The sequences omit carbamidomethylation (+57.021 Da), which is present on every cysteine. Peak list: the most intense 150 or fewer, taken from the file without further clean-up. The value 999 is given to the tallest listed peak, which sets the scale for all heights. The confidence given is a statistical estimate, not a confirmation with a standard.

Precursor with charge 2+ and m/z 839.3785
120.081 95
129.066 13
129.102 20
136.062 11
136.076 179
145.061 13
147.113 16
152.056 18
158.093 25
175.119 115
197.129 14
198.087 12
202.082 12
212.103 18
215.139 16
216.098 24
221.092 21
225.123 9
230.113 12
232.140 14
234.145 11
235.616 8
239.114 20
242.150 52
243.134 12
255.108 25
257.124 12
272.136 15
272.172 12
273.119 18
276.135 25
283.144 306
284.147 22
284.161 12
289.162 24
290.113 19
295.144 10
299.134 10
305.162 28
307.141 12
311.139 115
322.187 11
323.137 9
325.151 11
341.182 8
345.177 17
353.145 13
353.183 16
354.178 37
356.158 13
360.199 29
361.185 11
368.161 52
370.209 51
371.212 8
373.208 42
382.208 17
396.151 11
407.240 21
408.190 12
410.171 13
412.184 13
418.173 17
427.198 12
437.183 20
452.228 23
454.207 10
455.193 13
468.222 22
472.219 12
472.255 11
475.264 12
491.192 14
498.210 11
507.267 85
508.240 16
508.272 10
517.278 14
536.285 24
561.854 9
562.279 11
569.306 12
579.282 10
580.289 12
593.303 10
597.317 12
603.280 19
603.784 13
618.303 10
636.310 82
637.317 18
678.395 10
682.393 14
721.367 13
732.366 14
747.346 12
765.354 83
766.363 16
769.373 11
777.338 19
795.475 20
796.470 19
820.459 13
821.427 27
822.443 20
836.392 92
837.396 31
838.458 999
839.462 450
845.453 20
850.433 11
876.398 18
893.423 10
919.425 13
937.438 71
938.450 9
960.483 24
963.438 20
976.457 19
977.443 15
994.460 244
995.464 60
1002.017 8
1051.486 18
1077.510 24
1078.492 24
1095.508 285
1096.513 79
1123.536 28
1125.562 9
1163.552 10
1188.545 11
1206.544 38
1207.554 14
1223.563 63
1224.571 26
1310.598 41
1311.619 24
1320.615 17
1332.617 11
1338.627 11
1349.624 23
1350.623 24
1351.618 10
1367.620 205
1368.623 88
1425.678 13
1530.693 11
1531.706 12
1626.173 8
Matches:
#1 FYGSQTGTAEEFANR	99%
Formula: C73H104N20O26 | Calculated monoisotopic mass: 1676.7431 Da | Precursor mass error: -0.4 ppm | Bond coverage: 14 of 14 | Protein: NADPH--cytochrome P450 reductase (POR, P16435) | Location: 83-97 | Order not fixed by the main ion series: none
Assigned peaks: immonium F at 120.081, immonium Y at 136.076, GS internal at 145.061, y1-NH3+ at 158.093, y1+ at 175.119, SQ-H2O internal at 198.087, QT-H2O internal at 212.103, SQ internal at 216.098, YG internal at 221.092, QT internal at 230.113, GSQ-H2O internal at 255.108, y2-NH3+ at 272.136, GSQ internal at 273.119, a2+ at 283.144, a2+ isotope at 284.147, y2+ at 289.162, b2+ at 311.139, y3+ at 360.199, b3+ at 368.161, a4+ at 427.198, b4-H2O+ at 437.183, b4+ at 455.193, y4+ at 507.267, y4+ isotope at 508.272, y11-H2O++ at 603.280, y11-H2O++ isotope at 603.784, y5-H2O+ at 618.303, y5+ at 636.310, y5+ isotope at 637.317, y6-H2O+ at 747.346, y6+ at 765.354, y6+ isotope at 766.363, y7+ at 836.392, y7+ isotope at 837.396, y8-H2O+ at 919.425, y8+ at 937.438, y9-H2O+ at 976.457, y9-NH3+ at 977.443, y9+ at 994.460, y9+ isotope at 995.464, y10+ at 1095.508, y10+ isotope at 1096.513, y11-NH3+ at 1206.544, y11-NH3+ isotope at 1207.554, y11+ at 1223.563, y11+ isotope at 1224.571, y12+ at 1310.598, y13+ at 1367.620, y13+ isotope at 1368.623, y14+ at 1530.693, y14+ isotope at 1531.706

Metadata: Species of origin: Homo sapiens. Conditions of this sample: clinical group: histologically normal; time: adult; material: monocytes; extract: basic reversed-phase peptide fractionation; method: basic reversed-phase fractionation, LTQ Orbitrap Elite; fraction: 17. Fragmentation used: HCD.